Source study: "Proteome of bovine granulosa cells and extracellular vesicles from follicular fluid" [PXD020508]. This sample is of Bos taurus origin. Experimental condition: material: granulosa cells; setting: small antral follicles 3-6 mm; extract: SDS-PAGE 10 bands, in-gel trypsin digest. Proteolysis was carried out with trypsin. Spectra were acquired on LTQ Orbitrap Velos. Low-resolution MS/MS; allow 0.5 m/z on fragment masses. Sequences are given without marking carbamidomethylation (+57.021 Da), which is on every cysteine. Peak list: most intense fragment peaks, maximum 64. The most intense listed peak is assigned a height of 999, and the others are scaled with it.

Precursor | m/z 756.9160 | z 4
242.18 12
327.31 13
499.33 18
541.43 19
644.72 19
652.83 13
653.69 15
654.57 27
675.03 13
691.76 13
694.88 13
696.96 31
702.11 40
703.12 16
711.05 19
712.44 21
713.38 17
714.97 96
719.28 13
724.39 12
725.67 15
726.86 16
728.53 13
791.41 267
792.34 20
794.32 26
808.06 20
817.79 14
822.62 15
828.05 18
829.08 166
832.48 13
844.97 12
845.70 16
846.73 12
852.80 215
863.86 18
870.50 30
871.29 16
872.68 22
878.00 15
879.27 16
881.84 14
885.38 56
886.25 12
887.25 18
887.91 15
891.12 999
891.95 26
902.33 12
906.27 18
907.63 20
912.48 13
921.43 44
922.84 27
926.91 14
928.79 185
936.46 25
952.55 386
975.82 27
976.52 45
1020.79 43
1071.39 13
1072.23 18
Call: VAAIDALNDGELQKAIDLFTDAIKLNPR, 99%
Mods: none; Mass error: +1.9 ppm; From protein: Heat shock 70kD protein binding protein (ST13, A7E3S8); Species: Bos taurus; Precursor neutral mass: 3023.635 Da
Peak labels:
242.18 12 ?
327.31 13 ?
499.33 18 ?
541.43 19 ?
644.72 19 ?
652.83 13 ?
653.69 15 ?
654.57 27 b7
675.03 13 ?
691.76 13 ?
694.88 13 ?
696.96 31 ?
702.11 40 y12++
703.12 16 ?
711.05 19 ?
712.44 21 ?
713.38 17 ?
714.97 96 y19+++
719.28 13 ?
724.39 12 ?
725.67 15 ?
726.86 16 ?
728.53 13 ?
791.41 267 y21+++
792.34 20 ?
794.32 26 ?
808.06 20 ?
817.79 14 ?
822.62 15 ?
828.05 18 ?
829.08 166 y22+++
832.48 13 ?
844.97 12 ?
845.70 16 ?
846.73 12 ?
852.80 215 y23+++
863.86 18 ?
870.50 30 ?
871.29 16 ?
872.68 22 ?
878.00 15 ?
879.27 16 ?
881.84 14 ?
885.38 56 ?
886.25 12 ?
887.25 18 ?
887.91 15 ?
891.12 999 y24+++
891.95 26 ?
902.33 12 ?
906.27 18 ?
907.63 20 ?
912.48 13 ?
921.43 44 ?
922.84 27 ?
926.91 14 ?
928.79 185 y25+++
936.46 25 ?
952.55 386 y26+++
975.82 27 ?
976.52 45 ?
1020.79 43 ?
1071.39 13 ?
1072.23 18 ?